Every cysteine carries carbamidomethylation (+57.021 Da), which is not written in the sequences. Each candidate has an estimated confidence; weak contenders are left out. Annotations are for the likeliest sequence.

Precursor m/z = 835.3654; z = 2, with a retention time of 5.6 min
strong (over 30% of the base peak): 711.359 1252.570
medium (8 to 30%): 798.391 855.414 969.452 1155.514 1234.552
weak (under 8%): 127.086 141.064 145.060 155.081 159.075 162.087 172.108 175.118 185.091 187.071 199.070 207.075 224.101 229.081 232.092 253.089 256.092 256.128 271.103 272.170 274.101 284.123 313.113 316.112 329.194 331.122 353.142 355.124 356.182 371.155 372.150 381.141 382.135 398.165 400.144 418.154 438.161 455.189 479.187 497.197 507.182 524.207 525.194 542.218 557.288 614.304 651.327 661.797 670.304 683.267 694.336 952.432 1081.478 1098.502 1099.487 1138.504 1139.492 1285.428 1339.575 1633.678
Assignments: 175.118 y1 +R | 272.170 y2 +P | 329.194 y3 +G | 557.288 y5 +PM | 614.304 y6 +G | 711.359 y7 +P | 798.391 y8 +S | 855.414 y9 +G | 969.452 y10 +N | 1098.502 y11 +E | 1155.514 y12 +G | 1252.570 y13 +P | 670.304 y14 2+ +S | 187.071 b2 +GE | 274.101 b3 +S | 331.122 b4 +G | 418.154 b5 +S | 694.336 y7-NH3 | 952.432 y10-NH3 | 1081.478 y11-NH3 | 1138.504 y12-NH3 | 1234.552 y13-H2O | 661.797 y14-NH3 2+ | 256.092 b3-H2O | 313.113 b4-H2O | 400.144 b5-H2O | 497.197 b6-H2O | 683.267 b8-H2O | 159.075 a2 | 127.086 int. PG-CO | 145.060 int. SG | 155.081 int. PG | 185.091 int. SP | 232.092 int. SGS | 284.123 int. PGE | 371.155 int. SPGE | 398.165 int. PGEN | 455.189 int. PGENG | 542.218 int. PGENGS
Possible sequences:
* GESGSPGENGSPGPMGPR (prob. 99%)
Modifications: none
Chemical formula: C66H104N22O27S
Monoisotopic mass: 1668.7162 Da
Matched intensity: 87%
Cleavages seen: 15 of 17
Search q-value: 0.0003
Precursor neutral mass: 1668.716 Da
Residues whose order the peaks leave open: G1-E2, P14-M15

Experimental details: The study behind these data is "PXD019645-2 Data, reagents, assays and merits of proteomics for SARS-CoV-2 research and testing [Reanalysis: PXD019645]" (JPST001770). Peptides were generated by digestion with trypsin. Instrument: Orbitrap Fusion Lumos.